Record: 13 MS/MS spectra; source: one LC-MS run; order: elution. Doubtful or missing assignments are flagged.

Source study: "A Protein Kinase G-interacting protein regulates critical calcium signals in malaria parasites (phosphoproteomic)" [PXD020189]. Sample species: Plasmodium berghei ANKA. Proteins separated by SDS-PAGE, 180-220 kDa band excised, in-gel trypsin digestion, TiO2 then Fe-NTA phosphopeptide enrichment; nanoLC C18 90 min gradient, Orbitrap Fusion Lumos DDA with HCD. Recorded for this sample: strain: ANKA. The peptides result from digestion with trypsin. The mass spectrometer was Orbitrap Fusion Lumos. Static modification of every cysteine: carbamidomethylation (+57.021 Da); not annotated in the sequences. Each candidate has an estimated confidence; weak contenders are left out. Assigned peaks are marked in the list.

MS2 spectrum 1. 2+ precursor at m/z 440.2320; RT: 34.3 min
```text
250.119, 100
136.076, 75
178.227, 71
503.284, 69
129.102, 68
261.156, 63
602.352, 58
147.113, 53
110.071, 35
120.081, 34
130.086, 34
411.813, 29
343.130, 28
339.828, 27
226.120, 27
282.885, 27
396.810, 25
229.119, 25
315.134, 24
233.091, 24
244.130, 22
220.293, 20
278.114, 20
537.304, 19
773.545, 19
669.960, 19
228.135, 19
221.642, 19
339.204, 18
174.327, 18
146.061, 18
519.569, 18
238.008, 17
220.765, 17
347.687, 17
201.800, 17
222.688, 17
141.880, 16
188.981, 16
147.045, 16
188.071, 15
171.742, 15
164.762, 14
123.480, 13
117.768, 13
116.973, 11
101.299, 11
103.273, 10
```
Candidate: no reliable match

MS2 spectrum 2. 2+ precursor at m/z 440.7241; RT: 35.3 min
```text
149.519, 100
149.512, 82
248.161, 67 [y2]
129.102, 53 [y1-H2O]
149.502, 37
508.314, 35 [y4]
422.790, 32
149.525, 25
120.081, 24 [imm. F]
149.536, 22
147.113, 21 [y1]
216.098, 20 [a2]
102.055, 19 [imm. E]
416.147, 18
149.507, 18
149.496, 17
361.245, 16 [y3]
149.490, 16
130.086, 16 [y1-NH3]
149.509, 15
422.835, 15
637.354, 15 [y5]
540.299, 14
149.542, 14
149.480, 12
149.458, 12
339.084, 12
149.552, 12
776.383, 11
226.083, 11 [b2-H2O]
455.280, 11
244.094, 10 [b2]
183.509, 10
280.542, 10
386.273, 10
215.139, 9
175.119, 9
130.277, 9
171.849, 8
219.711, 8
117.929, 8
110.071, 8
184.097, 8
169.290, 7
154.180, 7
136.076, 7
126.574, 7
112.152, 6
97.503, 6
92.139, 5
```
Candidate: NEEFITK
Match confidence: 90%
Modifications: none; Calculated mass: 879.4338 Da; Bonds covered: 5 of 6; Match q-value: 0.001; Source protein: Uncharacterized protein (PBANKA_1120100, A0A509AKU7); Residues: 1081-1087; Protein's organism: Plasmodium berghei; Residues the ladder does not order: N1-E2

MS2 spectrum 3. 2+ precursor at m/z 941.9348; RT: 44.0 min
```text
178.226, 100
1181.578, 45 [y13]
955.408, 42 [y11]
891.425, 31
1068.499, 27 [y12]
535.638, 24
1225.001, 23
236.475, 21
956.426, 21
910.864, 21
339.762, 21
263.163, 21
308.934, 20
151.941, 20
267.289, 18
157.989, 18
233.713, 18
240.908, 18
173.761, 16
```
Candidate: GNCEQILISGM[Oxidation]SGGTGASK
Match confidence: 60%

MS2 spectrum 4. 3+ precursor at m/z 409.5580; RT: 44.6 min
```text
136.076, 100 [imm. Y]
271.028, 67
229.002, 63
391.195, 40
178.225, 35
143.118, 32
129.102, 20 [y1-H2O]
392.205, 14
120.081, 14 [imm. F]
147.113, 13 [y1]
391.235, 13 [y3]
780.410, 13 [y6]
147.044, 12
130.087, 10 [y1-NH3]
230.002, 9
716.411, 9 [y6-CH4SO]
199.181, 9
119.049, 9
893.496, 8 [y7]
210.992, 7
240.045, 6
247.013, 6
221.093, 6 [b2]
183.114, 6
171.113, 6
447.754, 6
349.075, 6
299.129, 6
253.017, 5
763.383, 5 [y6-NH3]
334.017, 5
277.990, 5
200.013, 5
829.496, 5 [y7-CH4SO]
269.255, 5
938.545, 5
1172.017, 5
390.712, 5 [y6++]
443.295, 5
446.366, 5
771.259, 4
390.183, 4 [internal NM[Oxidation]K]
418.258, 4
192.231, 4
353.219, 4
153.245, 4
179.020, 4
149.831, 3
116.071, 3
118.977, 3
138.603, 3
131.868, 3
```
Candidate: YGIINM[Oxidation]KPFK
Match confidence: 85%
Modifications: oxidation on M6; Calculated mass: 1225.6529 Da; Bonds covered: 5 of 9; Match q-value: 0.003; Source protein: Coatomer alpha subunit, putative (PBANKA_0105400, A0A509AAJ9); Residues: 1099-1108; Protein's organism: Plasmodium berghei; Residues the ladder does not order: Y1-G2, N5-K7, P8-F9

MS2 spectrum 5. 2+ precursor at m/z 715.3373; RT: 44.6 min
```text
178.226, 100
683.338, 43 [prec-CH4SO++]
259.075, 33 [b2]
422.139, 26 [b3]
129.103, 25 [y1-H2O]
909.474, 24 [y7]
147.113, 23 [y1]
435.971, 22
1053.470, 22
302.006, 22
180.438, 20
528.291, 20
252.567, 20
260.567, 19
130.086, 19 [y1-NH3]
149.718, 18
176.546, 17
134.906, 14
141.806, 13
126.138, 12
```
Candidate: [Gln->pyro-Glu]-QM[Oxidation]YVNKYDEIK
Match confidence: 80%

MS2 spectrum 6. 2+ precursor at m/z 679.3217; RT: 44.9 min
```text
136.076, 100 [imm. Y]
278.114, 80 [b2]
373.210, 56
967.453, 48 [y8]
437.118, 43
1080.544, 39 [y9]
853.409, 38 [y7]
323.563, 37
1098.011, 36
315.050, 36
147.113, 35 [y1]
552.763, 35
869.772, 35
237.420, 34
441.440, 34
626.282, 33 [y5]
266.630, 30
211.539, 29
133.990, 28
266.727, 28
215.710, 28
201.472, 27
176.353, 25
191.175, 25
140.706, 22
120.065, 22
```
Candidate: YNINNLNDSYK
Match confidence: 95%
Modifications: none; Calculated mass: 1356.6310 Da; Bonds covered: 5 of 10; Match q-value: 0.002; Source protein: Dynamin N-terminal domain-containing protein (PBANKA_1215900, A0A509AU07); Residues: 864-874; Protein's organism: Plasmodium berghei; Residues the ladder does not order: Y1-N2, N5-L6, N7-Y10

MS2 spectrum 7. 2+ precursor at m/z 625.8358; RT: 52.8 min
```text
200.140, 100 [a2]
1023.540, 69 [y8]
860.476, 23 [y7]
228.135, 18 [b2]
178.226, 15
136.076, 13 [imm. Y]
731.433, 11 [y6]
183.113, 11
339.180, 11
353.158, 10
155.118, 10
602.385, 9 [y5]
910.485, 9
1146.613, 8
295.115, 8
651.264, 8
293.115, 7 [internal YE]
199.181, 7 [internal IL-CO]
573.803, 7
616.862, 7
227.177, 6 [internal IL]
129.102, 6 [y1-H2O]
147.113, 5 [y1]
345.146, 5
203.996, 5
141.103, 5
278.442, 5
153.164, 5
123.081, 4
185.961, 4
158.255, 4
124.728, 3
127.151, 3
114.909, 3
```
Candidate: NIYEETQILK
Match confidence: 90%
Modifications: none; Calculated mass: 1249.6554 Da; Bonds covered: 5 of 9; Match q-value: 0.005; Source protein: Structural maintenance of chromosomes protein (PBANKA_0716000, A0A509AJX0); Residues: 229-238; Protein's organism: Plasmodium berghei; Residues the ladder does not order: N1-I2, T6-L9

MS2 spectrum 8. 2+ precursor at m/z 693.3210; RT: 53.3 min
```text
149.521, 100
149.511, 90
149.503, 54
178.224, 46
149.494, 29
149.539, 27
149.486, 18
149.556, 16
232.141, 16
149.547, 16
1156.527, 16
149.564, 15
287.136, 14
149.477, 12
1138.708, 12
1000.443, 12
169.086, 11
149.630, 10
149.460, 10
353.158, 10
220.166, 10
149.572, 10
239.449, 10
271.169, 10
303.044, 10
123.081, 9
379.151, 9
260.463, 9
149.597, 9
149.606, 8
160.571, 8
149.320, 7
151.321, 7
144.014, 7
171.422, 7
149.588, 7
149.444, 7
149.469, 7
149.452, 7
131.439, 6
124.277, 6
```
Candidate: unidentified

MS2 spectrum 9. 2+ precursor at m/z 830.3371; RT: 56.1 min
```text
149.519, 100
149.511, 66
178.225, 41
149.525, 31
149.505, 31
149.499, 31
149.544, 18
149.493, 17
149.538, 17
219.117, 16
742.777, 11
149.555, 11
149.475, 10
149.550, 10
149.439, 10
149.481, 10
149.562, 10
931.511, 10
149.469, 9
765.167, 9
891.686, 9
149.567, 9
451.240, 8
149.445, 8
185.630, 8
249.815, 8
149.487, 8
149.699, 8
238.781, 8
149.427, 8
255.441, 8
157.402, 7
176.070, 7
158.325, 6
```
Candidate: no peptide assigned

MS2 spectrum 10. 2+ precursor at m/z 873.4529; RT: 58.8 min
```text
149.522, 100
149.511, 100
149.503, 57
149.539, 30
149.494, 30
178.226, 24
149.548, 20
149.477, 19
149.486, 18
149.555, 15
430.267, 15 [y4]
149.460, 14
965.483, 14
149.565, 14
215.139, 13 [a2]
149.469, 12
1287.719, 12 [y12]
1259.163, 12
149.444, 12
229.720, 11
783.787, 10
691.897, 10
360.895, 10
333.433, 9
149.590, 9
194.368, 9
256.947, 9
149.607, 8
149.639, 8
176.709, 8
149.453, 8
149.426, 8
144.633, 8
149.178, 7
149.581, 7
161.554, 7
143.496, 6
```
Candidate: EITDPIISSTVCPVSK
Match confidence: 60%

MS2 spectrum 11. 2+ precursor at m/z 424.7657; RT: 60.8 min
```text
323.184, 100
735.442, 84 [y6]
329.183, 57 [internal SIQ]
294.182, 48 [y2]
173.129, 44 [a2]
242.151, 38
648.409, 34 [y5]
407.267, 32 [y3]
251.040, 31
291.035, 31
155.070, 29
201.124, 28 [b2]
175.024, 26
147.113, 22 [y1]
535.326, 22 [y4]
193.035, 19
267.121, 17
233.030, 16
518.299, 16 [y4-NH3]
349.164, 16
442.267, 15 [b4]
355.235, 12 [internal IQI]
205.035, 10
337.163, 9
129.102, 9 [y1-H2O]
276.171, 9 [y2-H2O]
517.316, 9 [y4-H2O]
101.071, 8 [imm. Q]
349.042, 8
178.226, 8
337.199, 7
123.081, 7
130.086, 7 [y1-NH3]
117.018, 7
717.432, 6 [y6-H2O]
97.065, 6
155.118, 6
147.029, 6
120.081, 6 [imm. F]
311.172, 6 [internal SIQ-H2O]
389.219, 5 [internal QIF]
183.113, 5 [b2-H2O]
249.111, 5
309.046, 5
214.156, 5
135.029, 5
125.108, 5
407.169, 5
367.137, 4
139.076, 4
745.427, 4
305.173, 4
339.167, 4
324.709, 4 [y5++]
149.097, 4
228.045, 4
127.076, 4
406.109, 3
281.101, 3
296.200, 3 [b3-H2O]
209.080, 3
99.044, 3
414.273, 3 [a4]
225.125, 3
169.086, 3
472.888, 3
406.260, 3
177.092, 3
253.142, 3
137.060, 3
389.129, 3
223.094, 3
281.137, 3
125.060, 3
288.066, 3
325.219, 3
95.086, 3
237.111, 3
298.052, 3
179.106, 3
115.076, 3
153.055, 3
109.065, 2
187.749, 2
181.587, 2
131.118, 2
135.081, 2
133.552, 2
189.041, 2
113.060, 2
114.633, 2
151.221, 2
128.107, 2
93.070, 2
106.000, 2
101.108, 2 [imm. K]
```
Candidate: LSIQIFK
Match confidence: 95%
Modifications: none; Calculated mass: 847.5167 Da; Bonds covered: 6 of 6; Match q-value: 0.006; Source protein: Osmiophilic body protein G377 (PBANKA_1463000, A0A509B231); Residues: 2359-2365; Protein's organism: Plasmodium berghei; Residues the ladder does not order: none

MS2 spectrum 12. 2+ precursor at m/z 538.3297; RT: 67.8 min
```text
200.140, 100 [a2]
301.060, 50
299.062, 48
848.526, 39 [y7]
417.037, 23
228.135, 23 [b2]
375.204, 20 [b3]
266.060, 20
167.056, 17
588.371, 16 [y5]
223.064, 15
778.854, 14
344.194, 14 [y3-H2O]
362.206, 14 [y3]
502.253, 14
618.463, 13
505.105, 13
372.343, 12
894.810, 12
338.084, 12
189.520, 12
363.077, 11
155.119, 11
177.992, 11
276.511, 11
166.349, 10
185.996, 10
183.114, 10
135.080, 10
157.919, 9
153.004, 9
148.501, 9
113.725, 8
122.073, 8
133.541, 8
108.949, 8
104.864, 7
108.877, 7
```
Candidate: NIFLIINTK
Match confidence: 55%

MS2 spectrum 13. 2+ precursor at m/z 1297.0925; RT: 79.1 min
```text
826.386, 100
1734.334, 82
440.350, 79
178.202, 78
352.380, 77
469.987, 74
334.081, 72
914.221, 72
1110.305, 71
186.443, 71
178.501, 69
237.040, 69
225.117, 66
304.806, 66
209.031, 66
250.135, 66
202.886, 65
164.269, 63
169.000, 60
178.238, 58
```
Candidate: no confident match